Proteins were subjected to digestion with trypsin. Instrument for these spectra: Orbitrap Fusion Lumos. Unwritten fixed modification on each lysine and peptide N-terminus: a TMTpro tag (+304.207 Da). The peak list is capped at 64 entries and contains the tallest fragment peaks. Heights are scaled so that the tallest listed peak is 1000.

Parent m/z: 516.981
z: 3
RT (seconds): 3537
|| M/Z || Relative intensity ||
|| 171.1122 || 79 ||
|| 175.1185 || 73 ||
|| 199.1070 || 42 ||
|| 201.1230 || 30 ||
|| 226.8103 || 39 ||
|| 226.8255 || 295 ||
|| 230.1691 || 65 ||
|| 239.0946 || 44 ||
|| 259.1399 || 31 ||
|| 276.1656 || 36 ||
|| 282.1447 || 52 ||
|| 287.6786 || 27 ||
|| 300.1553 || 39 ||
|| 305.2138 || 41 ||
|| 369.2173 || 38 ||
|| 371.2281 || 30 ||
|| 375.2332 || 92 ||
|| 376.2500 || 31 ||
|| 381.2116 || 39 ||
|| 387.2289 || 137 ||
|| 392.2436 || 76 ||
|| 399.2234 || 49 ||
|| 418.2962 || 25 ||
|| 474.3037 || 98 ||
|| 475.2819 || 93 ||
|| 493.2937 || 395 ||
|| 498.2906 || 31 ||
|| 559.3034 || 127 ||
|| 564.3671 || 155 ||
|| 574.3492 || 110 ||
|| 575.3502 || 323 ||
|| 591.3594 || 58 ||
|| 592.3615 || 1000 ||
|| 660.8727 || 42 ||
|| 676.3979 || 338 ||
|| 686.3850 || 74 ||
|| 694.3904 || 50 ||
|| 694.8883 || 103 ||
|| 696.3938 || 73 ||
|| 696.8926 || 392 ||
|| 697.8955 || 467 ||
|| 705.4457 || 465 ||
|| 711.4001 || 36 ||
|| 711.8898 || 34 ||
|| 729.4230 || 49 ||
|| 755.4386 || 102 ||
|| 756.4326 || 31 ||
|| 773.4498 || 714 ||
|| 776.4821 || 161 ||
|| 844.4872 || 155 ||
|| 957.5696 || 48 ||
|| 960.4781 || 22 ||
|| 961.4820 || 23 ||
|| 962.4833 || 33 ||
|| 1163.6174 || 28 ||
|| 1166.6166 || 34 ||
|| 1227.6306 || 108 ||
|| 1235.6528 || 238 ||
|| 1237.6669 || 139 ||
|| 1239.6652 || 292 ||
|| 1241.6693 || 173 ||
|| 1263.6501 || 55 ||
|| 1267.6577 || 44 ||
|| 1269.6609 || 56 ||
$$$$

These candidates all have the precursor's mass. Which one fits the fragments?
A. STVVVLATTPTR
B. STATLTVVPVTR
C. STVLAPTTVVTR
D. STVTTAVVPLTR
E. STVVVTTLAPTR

(C)

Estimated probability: 0.99
Ions assigned: internal PT-CO (171.11) | y1 (175.12) | internal PT (199.11) | internal TV (201.12) | y2-NH3 (259.14) | y2 (276.17) | internal PTT-H2O (282.14) | internal PTT (300.16) | tag ion (305.21) | y3 (375.23) | y7^2+ (387.23) | b1 (392.24) | internal PTTV (399.22) | y4 (474.30) | b2-H2O (475.28) | b2 (493.29) | internal PTTVV (498.29) | a3 (564.37) | b3-H2O (574.35) | y5 (575.35) | b3 (592.36) | y6 (676.40) | b4 (705.45) | y7-H2O (755.44) | y7 (773.45) | b5 (776.48) | y8 (844.49) | y9 (957.57)